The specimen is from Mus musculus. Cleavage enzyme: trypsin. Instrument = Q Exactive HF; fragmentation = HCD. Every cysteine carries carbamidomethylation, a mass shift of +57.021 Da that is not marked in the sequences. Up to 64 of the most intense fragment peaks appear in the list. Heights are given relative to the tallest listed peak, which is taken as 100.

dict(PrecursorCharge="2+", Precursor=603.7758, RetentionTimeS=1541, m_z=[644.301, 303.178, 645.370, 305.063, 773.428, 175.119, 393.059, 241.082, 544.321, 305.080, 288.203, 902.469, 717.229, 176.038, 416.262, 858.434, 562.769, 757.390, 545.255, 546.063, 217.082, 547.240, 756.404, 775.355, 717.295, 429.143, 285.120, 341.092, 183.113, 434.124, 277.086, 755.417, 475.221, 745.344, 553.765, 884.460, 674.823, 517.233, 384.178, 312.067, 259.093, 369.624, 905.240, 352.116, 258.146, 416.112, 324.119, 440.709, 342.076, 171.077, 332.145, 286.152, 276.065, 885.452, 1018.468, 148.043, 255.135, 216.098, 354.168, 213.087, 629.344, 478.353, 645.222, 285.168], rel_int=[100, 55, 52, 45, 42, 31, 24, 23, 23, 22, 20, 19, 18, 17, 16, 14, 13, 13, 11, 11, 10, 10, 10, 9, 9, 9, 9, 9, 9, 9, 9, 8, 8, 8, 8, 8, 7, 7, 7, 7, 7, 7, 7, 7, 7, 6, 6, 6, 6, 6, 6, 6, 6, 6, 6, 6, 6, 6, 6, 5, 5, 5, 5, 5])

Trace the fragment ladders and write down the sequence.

Precursor m/z 603.7758 at 2+ works out to 1205.537 Da neutral mass.

y ladder (C-terminus first), start = water + proton (19.018):
y1 175.119: +156.101 = R
y2 288.203: +113.084 = L/I
y3 416.262: +128.059 = Q
y4 544.321: +128.059 = Q
y5 645.370: +101.049 = T
y6 773.428: +128.058 = Q
y7 902.469: +129.041 = E
How far from the last y ion to MH+? 304.08 = an unread stretch

b series, reading in from the N-terminus, initial value a proton (1.007):
b1 176.038: +175.031 = M(+15.99) with the terminal +27.99
b2 305.080: +129.042 = E
b3 434.124: +129.044 = E

So the match is (fo)-M(ox)EEQTQQIR, and its mass works out to 1205.535 Da. Note that the steps do not separate L from I.

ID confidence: 90%
Marked peaks: 148.043 = a1, 175.119 = y1, 176.038 = b1, 241.082 = b2-64, 277.086 = a2, 288.203 = y2, 305.080 = b2, 416.112 = b3-18, 416.262 = y3, 434.124 = b3, 544.321 = y4, 645.222 = b5-18, 645.370 = y5, 755.417 = y6-18, 756.404 = y6-17, 773.428 = y6, 884.460 = y7-18, 885.452 = y7-17, 902.469 = y7